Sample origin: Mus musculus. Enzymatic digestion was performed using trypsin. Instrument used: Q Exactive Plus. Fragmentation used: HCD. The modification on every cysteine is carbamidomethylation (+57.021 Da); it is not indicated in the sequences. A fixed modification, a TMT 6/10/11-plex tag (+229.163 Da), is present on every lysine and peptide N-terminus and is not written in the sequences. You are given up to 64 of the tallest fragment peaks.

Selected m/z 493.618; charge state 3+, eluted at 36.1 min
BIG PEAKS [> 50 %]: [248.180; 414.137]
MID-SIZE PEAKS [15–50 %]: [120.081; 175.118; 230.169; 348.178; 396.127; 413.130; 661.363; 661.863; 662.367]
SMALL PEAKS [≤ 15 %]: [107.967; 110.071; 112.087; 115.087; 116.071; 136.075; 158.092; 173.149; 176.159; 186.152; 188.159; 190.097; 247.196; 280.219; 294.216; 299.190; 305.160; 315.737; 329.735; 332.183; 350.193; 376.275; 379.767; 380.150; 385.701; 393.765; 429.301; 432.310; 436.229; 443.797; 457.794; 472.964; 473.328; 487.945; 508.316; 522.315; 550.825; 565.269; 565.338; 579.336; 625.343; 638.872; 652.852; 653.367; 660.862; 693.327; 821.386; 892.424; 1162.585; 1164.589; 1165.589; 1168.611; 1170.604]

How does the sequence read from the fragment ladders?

The uncharged mass of the precursor at m/z 493.618 (3+) is 1477.832 Da.

y ions: C-terminus first, starting mass water plus a proton (19.018):
y1 175.118: +156.100 = R
y? 436.229: +261.111 = tentatively F + N, order unknown
y? 565.269: +129.040 = E
y? 693.327: +128.058 = Q
y? 821.386: +128.059 = Q
y? 892.424: +71.038 = A
Whole peptide (MH+) minus the last y ion: 586.42 = K(+229.16) with the terminal +229.16

Reading, N- to C-terminus: KAQQE[261.111 Da]R (unresolved stretches are given as masses).

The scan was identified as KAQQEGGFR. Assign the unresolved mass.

261.111 Da is GGF, whose residues add up to 261.111.
The whole peptide comes to 1477.841 Da, against 1477.832 measured.

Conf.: very strong, 99%
Fragment annotation:
imm. R-17	112.087
imm. F	120.081
y1-17	158.092
y1	175.118
tag ion	230.169
b1^2	294.216
y2-17	305.160
b2^2	329.735
b3^2	393.765
y4	436.229
b4^2	457.794
precursor-17^3	487.945
b5^2	522.315
b6^2	550.825
y5	565.269
b7^2	579.336
y6	693.327
y7	821.386
y8	892.424